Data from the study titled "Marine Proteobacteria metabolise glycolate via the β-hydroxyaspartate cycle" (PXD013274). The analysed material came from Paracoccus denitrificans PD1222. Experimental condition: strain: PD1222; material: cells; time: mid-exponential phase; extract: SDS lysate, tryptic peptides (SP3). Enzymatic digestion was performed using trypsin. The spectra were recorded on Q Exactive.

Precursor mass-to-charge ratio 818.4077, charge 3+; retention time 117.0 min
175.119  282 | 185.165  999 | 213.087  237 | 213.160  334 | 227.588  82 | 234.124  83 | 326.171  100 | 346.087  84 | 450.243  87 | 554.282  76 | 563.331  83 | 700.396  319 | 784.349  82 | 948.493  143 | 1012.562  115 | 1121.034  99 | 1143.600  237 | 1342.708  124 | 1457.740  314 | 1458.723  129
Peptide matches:
#1 LVDDDPDLLDAQMQALHLAGFR 90%
Modifications: none
Calculated mass: 2452.2057 Da
Precursor error: -1.8 ppm
Matched intensity: 91%
Bond coverage: 10 of 21
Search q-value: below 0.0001
Protein: Two component, sigma54 specific, transcriptional regulator, Fis family (Pden_4763, A1BBD0)
Organism: Paracoccus denitrificans
Observed mass: 2452.201 Da
Order not fixed by the main ion series: L1-V2, P6-L9, A11-Q12, Q14-L16, A19-F21
Labelled peaks:
175.119  282 [y1+] | 185.165  999 [a2+] | 213.087  237 [int DP] | 213.160  334 [b2+] | 227.588  82 [?] | 234.124  83 [?] | 326.171  100 [int PDL] | 346.087  84 [int DDD] | 450.243  87 [y4+] | 554.282  76 [int PDLLD] | 563.331  83 [y5+] | 700.396  319 [y6+] | 784.349  82 [?] | 948.493  143 [y17++] | 1012.562  115 [y9+] | 1121.034  99 [y20++] | 1143.600  237 [y10+] | 1342.708  124 [y12+] | 1457.740  314 [y13+] | 1458.723  129 [?]